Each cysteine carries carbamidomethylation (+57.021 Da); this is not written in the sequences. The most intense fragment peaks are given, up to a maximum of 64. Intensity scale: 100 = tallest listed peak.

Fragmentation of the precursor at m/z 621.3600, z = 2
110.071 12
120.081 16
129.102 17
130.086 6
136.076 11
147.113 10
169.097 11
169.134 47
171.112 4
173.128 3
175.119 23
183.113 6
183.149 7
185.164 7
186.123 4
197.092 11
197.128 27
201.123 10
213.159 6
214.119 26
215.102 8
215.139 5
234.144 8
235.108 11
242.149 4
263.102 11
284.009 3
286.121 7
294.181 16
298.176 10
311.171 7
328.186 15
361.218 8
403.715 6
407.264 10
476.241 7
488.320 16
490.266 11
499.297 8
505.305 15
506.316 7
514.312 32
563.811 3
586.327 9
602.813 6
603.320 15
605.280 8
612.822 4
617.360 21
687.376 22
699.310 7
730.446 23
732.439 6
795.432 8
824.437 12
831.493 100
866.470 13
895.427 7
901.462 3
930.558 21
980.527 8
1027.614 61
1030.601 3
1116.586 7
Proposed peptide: VNPVTLETVLR as its M+1 isotope - 0.55 / VN[+0.9840]PVTLETVLR - 0.35
Either deamidation, or the instrument picked a heavier isotope.
Precursor neutral mass: 1240.705 Da (M+1 peak)
Peak assignments (best match): 831.493: y7, 1027.614: y9, 169.134: int PV-CO, 514.312: y9++, 197.128: int PV, 214.119: b2, 730.446: y6, 175.119: y1, 930.558: y8, 617.360: y5, 488.320: y4, 505.305: y9-H2O++, 197.092: b2-NH3, 201.123: int VT, 298.176: int PVT, 185.164: int VL-CO, 311.171: b3, 183.113: int VT-H2O, 213.159: int VL, 215.139: int TL, 186.123: a2, 173.128: int VT-CO

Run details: Source organism: Homo sapiens. Proteins were digested with trypsin. Spectra were acquired by HCD fragmentation.